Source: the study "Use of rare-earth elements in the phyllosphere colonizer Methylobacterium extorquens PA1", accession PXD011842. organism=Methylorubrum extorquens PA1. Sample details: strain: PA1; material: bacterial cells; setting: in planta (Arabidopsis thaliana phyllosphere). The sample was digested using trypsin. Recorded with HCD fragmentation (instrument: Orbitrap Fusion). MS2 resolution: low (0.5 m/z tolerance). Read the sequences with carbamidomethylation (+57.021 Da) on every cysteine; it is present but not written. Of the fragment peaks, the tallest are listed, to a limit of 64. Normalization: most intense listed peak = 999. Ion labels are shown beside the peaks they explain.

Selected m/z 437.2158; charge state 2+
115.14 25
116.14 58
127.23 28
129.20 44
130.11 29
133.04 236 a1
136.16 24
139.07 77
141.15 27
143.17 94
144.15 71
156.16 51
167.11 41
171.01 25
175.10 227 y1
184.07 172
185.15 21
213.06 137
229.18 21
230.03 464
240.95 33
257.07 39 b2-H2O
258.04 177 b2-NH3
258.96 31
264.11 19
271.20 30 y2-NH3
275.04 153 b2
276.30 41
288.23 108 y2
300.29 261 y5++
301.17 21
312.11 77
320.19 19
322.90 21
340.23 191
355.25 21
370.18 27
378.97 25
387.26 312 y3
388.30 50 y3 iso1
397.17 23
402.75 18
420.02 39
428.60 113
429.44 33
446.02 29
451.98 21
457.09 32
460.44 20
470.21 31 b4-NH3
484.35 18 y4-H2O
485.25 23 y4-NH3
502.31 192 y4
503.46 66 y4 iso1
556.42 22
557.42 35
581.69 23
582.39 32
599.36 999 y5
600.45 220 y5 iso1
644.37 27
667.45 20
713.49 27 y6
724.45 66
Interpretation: CNPDVLR (99%)
Modified residues: only the fixed ones
Theoretical neutral mass: 872.4174 Da
Precursor mass error: -0.4 ppm
Matched intensity: 56%
Neutral mass: 872.417 Da
Order not shown by the fragments: none